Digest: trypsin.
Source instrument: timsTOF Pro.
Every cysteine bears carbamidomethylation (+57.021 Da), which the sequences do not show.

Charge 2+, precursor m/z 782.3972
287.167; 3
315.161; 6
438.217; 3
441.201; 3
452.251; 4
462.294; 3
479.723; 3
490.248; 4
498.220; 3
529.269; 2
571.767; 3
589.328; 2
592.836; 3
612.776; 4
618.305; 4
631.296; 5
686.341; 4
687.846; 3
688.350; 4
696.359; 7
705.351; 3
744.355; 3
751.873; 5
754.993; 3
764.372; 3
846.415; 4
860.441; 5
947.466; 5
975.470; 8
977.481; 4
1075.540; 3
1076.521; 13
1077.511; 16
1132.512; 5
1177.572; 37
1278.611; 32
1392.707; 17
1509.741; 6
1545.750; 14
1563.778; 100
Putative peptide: ATITTTDNKQDDLK (0.99)
Molecular formula: C64H110N18O27 | Calculated mass: 1562.7788 Da | Matched intensity: 65% | Precursor neutral mass: 1562.780 Da | Residues the ladder does not order: A1-T2, N8-K9, D11-K14
Labelled peaks: 490.248 = y4, 618.305 = y5, 860.441 = y7, 975.470 = y8, 1076.521 = y9, 1177.572 = y10, 1278.611 = y11, 696.359 = y12(2+), 589.328 = b6, 479.723 = y8-NH3(2+), 631.296 = y11-NH3(2+), 687.846 = y12-NH3(2+), 686.341 = b7-H2O, 529.269 = b10-NH3(2+), 1563.778 = p, 688.350 = y12-NH3(2+)+i